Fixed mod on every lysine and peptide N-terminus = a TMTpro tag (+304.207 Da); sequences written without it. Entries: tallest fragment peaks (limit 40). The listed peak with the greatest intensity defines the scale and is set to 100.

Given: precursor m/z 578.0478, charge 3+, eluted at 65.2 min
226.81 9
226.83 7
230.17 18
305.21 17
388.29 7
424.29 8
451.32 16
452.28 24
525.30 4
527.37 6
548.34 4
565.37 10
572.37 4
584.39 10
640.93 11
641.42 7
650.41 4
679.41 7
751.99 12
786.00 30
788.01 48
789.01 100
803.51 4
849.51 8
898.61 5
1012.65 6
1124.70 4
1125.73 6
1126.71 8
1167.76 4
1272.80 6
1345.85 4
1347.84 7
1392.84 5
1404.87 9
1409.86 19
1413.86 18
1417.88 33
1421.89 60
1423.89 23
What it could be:
1. FINGLKK: very high
PTMs: only the fixed ones; Calculated monoisotopic mass: 1731.1229 Da; Intensity explained: 22%; Bonds covered: 5 of 6; Precursor neutral mass: 1731.122 Da
Fragment ions: 451.32 y1 | 527.37 y4^2 | 1167.76 y5 | 584.39 y5^2 | 640.93 y6^2 | 452.28 b1 | 565.37 b2 | 679.41 b3 | 849.51 b5 | 641.42 b6^2 | 424.29 a1 | 572.37 parent-17^3 | 305.21 whole tag

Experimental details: The protease used was trypsin. The instrument used was Orbitrap Fusion Lumos.